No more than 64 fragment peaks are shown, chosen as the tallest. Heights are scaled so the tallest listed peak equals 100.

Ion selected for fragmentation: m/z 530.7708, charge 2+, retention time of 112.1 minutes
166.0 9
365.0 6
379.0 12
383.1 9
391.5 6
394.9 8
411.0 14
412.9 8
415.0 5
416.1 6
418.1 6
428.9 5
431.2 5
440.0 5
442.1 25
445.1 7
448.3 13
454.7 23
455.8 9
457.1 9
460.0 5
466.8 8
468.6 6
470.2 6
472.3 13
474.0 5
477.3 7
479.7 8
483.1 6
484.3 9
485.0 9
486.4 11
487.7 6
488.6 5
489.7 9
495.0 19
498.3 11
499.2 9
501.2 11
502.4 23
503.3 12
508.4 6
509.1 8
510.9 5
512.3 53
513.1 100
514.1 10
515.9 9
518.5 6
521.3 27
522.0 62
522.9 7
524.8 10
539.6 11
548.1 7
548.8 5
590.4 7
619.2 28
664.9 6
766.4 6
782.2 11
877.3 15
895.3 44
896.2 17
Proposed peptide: FTIADAYLF
Reliability: 95%
Theoretical neutral mass: 1059.5277 Da
Mass error: -0.6 ppm
Explained intensity: 39%
Source protein: Glutathione S-transferase GstA (gstA, P0A9D3)
Position in protein: 151-159
Organism: Escherichia coli
Measured neutral mass: 1059.527 Da
Termini: one end was not made by the enzyme
Annotated peaks:
166.0 9 y_1
365.0 6 ?
379.0 12 ?
383.1 9 ?
391.5 6 ?
394.9 8 ?
411.0 14 ?
412.9 8 ?
415.0 5 b_4-H2O
416.1 6 ?
418.1 6 ?
428.9 5 ?
431.2 5 ?
440.0 5 ?
442.1 25 y_3
445.1 7 ?
448.3 13 ?
454.7 23 ?
455.8 9 ?
457.1 9 ?
460.0 5 ?
466.8 8 ?
468.6 6 ?
470.2 6 ?
472.3 13 ?
474.0 5 ?
477.3 7 ?
479.7 8 ?
483.1 6 ?
484.3 9 ?
485.0 9 ?
486.4 11 ?
487.7 6 ?
488.6 5 ?
489.7 9 ?
495.0 19 ?
498.3 11 ?
499.2 9 ?
501.2 11 ?
502.4 23 ?
503.3 12 ?
508.4 6 ?
509.1 8 ?
510.9 5 ?
512.3 53 ?
513.1 100 y_4
514.1 10 y_4 isotope
515.9 9 ?
518.5 6 ?
521.3 27 ?
522.0 62 prec-H2O 2+
522.9 7 ?
524.8 10 ?
539.6 11 ?
548.1 7 b_5
548.8 5 ?
590.4 7 ?
619.2 28 b_6
664.9 6 ?
766.4 6 ?
782.2 11 b_7
877.3 15 b_8-H2O
895.3 44 b_8
896.2 17 b_8 isotope

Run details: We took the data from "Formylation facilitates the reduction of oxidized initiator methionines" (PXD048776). Derived from Escherichia coli. Digestion protease: trypsin. The method of fragmentation was CID. Fragment m/z values are accurate only to about 0.5.